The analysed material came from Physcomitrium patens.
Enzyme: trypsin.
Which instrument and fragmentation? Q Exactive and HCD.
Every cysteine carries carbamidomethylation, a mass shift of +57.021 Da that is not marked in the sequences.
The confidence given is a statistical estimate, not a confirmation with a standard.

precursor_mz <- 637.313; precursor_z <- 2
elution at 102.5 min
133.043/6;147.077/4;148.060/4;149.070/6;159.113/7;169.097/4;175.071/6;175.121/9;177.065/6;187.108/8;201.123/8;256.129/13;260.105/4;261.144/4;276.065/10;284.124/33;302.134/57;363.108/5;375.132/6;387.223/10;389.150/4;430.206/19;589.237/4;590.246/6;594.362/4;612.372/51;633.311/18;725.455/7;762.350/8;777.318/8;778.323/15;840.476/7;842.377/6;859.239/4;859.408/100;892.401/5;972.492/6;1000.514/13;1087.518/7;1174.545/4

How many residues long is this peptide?
Number of residues: 11.

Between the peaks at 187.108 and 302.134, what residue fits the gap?
The residue matching the gap of 115.026 is aspartate (D), residue mass 115.027.

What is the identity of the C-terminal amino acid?
Arginine [R].

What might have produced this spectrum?
VSDLPEGTNWR [very strong]

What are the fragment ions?
159.113	a2
169.097	b2-H2O
175.121	y1
187.108	b2
284.124	b3-H2O
302.134	b3
430.206	y7 2+
633.311	y5
762.350	y6
842.377	y7-NH3
859.408	y7
972.492	y8
1087.518	y9
1174.545	y10

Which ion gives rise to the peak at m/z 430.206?
m/z 430.206 represents y7 2+, namely the last 7 residues (PEGTNWR), charge 2+.